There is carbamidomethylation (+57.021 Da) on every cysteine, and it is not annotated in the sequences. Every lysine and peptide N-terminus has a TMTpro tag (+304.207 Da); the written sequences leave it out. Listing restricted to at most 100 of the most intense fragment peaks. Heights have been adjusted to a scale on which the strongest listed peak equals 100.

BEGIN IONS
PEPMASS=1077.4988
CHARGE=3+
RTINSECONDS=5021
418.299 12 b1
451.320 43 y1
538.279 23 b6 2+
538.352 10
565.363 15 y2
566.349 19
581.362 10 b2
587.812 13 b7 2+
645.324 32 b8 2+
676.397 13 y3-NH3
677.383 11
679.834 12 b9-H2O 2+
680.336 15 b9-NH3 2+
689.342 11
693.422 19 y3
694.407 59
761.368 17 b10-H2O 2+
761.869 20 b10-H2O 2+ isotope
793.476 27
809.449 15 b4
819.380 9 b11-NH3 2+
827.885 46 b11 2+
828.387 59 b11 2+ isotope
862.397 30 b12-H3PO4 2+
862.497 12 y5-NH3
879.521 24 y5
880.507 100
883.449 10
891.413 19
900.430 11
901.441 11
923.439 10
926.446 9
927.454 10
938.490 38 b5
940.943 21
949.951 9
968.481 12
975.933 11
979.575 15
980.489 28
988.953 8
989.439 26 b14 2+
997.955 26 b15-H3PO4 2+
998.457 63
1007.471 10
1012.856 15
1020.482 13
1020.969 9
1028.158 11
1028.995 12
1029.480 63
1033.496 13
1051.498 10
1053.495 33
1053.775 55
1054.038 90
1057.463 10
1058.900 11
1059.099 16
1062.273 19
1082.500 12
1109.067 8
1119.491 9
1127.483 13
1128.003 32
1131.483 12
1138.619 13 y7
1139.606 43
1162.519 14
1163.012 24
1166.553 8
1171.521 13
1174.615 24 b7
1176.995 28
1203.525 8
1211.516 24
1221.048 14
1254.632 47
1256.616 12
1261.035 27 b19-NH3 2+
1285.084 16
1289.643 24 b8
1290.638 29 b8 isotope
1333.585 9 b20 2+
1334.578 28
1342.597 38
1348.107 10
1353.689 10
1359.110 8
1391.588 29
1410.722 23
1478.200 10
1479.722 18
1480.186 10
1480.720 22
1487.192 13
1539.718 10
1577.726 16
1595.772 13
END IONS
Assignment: LYNNEHVDSYDS(+79.97)GVDCVSVQNK
ID confidence: toss-up, 55%
Could also be: LYNNEHVDS(+79.97)YDSGVDCVSVQNK - toss-up, 45%
The site of the modification is ambiguous.
Source protein: Polyadenylate-binding protein-interacting protein 1, putative (PF3D7_1107300, Q8IIS9)
Position in protein: 1995-2016

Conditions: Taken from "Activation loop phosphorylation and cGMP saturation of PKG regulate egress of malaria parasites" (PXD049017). The biological material was derived from Plasmodium falciparum 3D7. Conditions of this sample: strain: 3D7; material: schizonts; treatment: compound 2 for 2 h then washout for 15 min; extract: phosphopeptides (SMOAC TiO2 and Fe-NTA), high pH reversed-phase fraction; tmt mix: PKG-GFP control, pkg T695A and pkg T695E lines (rapamycin treated), 3 biological x 2 technical replicates; fraction: 4. Protein digestion was performed with trypsin. Acquired on Orbitrap Eclipse with CID.